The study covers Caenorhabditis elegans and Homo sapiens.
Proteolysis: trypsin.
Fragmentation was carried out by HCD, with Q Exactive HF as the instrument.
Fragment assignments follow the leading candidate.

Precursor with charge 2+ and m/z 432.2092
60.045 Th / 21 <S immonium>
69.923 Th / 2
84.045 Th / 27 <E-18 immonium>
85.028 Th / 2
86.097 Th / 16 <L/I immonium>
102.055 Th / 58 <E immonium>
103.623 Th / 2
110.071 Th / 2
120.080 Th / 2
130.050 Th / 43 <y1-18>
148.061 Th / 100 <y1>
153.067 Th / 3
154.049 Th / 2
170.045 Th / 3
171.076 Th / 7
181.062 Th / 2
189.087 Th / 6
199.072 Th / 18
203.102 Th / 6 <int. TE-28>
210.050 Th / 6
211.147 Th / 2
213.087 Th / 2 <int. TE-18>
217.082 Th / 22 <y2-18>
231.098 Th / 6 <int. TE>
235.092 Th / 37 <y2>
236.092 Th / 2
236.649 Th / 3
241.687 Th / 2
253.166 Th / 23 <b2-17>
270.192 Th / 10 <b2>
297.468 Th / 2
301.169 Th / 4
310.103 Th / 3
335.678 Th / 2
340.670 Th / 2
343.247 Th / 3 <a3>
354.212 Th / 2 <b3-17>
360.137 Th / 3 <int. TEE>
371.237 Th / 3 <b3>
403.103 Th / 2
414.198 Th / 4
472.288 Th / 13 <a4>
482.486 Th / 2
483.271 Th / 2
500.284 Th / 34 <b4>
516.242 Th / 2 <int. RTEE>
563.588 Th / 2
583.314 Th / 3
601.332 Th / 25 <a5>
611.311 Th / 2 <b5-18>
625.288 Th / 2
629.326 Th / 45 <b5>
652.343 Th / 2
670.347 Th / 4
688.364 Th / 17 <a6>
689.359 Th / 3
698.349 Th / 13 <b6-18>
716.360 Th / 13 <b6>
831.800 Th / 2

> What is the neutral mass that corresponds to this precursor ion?
Applying (m/z − 1.00728) × 2 yields 862.404 Da.

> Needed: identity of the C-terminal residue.
Glutamate, i.e. E.

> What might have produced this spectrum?
LRTEESE, probability 0.99